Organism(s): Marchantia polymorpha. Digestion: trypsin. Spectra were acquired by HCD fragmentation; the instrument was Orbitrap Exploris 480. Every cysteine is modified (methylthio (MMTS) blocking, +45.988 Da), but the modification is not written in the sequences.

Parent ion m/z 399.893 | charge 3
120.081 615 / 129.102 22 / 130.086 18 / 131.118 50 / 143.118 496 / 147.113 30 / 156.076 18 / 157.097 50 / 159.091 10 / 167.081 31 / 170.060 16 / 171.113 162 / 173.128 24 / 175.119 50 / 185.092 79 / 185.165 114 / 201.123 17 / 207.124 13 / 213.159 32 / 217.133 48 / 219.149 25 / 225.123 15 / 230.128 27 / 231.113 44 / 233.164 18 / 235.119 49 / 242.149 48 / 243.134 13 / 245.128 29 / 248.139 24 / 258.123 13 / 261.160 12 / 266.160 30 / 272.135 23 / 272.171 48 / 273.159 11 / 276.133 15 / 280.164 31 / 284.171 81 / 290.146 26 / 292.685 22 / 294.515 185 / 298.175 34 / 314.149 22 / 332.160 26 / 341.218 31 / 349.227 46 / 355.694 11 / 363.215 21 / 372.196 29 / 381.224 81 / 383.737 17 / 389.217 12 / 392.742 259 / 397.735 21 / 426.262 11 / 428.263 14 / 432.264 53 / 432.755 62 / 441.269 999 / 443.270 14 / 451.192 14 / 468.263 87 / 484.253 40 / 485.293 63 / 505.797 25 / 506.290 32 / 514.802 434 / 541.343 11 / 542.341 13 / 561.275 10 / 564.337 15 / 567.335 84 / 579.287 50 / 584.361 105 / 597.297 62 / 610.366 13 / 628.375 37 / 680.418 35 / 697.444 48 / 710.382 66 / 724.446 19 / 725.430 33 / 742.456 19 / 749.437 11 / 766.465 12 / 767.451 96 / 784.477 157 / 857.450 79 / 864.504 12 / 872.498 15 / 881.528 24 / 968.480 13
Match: VLQFLESPHK
Conf.: 99%
Alternatives: -
Mods: none; Formula: C56H88N14O15; Monoisotopic mass: 1196.6554 Da; Cleavages seen: 7 of 9; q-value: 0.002; Precursor neutral mass: 1196.657 Da; Order not shown by the fragments: V1-L2, E6-S7
Annotated peaks: y1 = 147.113, y2 = 284.171, y3 = 381.224, y5 = 597.297, y6 = 710.382, y6²⁺ = 355.694, y7 = 857.450, b2 = 213.159, b3 = 341.218, y1-H2O = 129.102, y1-NH3 = 130.086, y2-H2O = 266.160, y3-H2O = 363.215, y5-H2O = 579.287, y5-H2O²⁺ = 290.146, y8-NH3 = 968.480, y8-H2O²⁺ = 484.253, a2 = 185.165, int LQF = 389.217, int ESPH = 451.192, imm F = 120.081